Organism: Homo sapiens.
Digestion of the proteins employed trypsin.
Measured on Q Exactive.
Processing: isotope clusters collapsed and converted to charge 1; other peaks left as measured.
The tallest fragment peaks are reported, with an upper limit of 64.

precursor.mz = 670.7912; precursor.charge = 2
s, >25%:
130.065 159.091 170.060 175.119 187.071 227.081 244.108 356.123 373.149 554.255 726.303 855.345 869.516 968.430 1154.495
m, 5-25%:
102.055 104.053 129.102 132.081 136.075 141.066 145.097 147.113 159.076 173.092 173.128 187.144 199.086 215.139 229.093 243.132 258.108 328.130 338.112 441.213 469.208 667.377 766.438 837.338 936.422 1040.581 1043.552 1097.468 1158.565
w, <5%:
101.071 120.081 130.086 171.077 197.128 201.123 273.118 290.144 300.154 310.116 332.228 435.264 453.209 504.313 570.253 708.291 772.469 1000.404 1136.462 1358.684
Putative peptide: WGELEGDTYDR
Confidence: very strong
Error: -0.2 ppm
Explained intensity: 62%
Backbone bonds with an ion: 9 of 10
Protein: 5-cytosine rRNA methyltransferase NSUN4 (NSUN4, Q96CB9)
Position in protein: 241-251
Species: Homo sapiens
Observed mass: 1339.568 Da
Order taken from the database: G6-D7
Annotated peaks: immonium E 102.055 | immonium Y 136.075 | int. GE-CO 159.076 | immonium W 159.091 | y1 175.119 | int. GE 187.071 | int. EL-CO 215.139 | int. EL 243.132 | b2 244.108 | y2-NH3 273.118 | y2 290.144 | int. GEL 300.154 | b3 373.149 | y3 453.209 | y4 554.255 | y6-H2O 708.291 | y6 726.303 | y7-H2O 837.338 | y7 855.345 | y8 968.430 | y9 1097.468 | y10 1154.495